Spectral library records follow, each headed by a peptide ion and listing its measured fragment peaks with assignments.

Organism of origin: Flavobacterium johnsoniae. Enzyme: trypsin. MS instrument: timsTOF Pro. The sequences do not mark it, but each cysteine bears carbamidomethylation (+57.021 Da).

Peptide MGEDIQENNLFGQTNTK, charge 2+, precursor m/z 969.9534
1) {229.117, 105}
2) {346.176, 171}
3) {362.204, 134} <y3>
4) {364.210, 111}
5) {387.129, 181}
6) {387.188, 215}
7) {415.189, 127}
8) {417.180, 137}
9) {433.139, 530} <b4>
10) {433.153, 158}
11) {463.250, 662} <y4>
12) {465.254, 128}
13) {471.223, 112} <internal ENNL>
14) {546.223, 298} <b5>
15) {599.274, 137}
16) {648.332, 1814} <y6>
17) {657.255, 118} <b6-NH3>
18) {674.280, 311} <b6>
19) {674.300, 134}
20) {795.399, 714} <y7>
21) {803.323, 331} <b7>
22) {904.930, 180}
23) {908.471, 333} <y8>
24) {956.381, 138}
25) {962.929, 168}
26) {1022.543, 220}
27) {1024.990, 176}
28) {1031.423, 104} <b9>
29) {1136.573, 567} <y10>
30) {1144.505, 131} <b10>
31) {1265.606, 166} <y11>
32) {1266.611, 305}
33) {1291.561, 200} <b11>
34) {1294.571, 137}
35) {1394.698, 230}
36) {1919.858, 638}
37) {1938.885, 10000} <precursor>
Estimated confidence: 0.99

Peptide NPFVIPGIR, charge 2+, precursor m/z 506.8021
1) {233.166, 974}
2) {246.178, 842}
3) {261.154, 1056}
4) {277.121, 974}
5) {300.133, 1436}
6) {317.169, 1453}
7) {325.112, 1765}
8) {341.163, 924} <b3-H2O>
9) {342.144, 875} <b3-NH3>
10) {342.202, 396}
11) {345.199, 660}
12) {348.163, 974}
13) {354.180, 1387}
14) {359.169, 1205} <b3>
15) {382.171, 726}
16) {382.239, 1221}
17) {397.206, 693}
18) {398.233, 693}
19) {413.214, 990}
20) {425.254, 1337} <y4-NH3>
21) {440.262, 511}
22) {440.369, 313}
23) {441.210, 726} <b4-NH3>
24) {441.416, 264}
25) {442.255, 380}
26) {442.275, 10000} <y4>
27) {447.592, 396}
28) {449.779, 710} <y8++>
29) {450.284, 3745}
30) {457.276, 1238} <internal PFVI>
31) {458.235, 1881} <b4>
32) {480.279, 643}
33) {489.775, 924}
34) {490.785, 809}
35) {495.331, 842}
36) {497.918, 396}
37) {498.798, 1420}
38) {511.321, 2063}
39) {526.311, 1139}
40) {555.358, 7573} <y5>
41) {555.464, 974}
42) {573.379, 643}
43) {579.278, 1205}
44) {601.396, 759}
45) {654.431, 9883} <y6>
46) {684.317, 924}
47) {685.349, 347}
48) {735.422, 594}
49) {736.457, 264}
50) {737.463, 511}
51) {739.473, 957}
52) {750.377, 544}
53) {752.886, 908}
54) {753.455, 1320}
55) {798.443, 544}
56) {801.495, 5249} <y7>
57) {803.510, 2327}
58) {824.455, 611}
59) {830.523, 313}
60) {841.507, 297}
61) {898.524, 875}
62) {912.418, 363}
63) {950.508, 544}
64) {994.586, 2871}
Estimated confidence: 0.99

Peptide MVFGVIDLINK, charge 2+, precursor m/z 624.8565
1) {319.183, 2732}
2) {331.144, 2976}
3) {487.318, 3950} <y4>
4) {545.304, 2390}
5) {602.348, 1805} <y5>
6) {603.363, 2048}
7) {611.371, 2585}
8) {612.385, 2537}
9) {645.249, 1708}
10) {648.394, 1512}
11) {692.369, 1610}
12) {715.432, 2097} <y6>
13) {728.435, 1902}
14) {792.445, 1366}
15) {824.537, 3074}
16) {871.536, 10000} <y8>
17) {1001.593, 1854}
18) {1018.601, 3123} <y9>
19) {1030.621, 2195}
20) {1081.318, 1902}
Estimated confidence: 0.99